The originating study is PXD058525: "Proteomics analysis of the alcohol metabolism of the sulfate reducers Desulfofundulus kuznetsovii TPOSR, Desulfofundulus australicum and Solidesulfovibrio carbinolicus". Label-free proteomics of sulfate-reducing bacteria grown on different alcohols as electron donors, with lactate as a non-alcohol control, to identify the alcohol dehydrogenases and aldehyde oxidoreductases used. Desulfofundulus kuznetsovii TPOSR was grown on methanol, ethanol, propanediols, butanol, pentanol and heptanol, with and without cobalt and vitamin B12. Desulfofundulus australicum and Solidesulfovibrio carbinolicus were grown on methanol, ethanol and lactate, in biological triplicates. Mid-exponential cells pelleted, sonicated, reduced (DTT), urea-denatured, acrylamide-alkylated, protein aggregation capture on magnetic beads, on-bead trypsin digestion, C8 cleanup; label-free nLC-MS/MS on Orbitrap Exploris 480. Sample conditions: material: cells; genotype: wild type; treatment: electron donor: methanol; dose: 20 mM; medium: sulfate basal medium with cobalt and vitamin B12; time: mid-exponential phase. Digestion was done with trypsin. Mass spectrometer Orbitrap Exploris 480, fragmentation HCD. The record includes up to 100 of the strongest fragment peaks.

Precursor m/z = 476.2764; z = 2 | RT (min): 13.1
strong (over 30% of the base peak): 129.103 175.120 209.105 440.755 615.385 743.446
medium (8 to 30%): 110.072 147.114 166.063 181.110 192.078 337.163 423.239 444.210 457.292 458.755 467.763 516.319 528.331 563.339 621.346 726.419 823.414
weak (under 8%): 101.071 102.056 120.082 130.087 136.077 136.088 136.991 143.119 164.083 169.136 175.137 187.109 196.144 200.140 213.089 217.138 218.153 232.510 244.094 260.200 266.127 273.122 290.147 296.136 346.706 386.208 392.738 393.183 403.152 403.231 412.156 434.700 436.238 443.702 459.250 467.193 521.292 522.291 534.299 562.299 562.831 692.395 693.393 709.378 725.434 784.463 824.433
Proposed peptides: {"AHQVLLDR": "99%"}
Intensity explained: 55%
Protein: PTS fructose transporter subunit IIA (C3Y92_11940, A0A4P6HL22)
Location: 44-51
Order taken from the database: none
Identified fragments: 101.071 (imm(Q)); 110.072 (imm(H)); 175.120 (y1); 181.110 (a2); 209.105 (b2); 266.127 (int(HQ)); 273.122 (y2-NH3); 290.147 (y2); 337.163 (b3); 386.208 (y3-NH3); 403.231 (y3); 440.755 (y7²⁺); 467.763 (precursor-NH3²⁺); 516.319 (y4); 615.385 (y5); 725.434 (y6-H2O); 726.419 (y6-NH3); 743.446 (y6)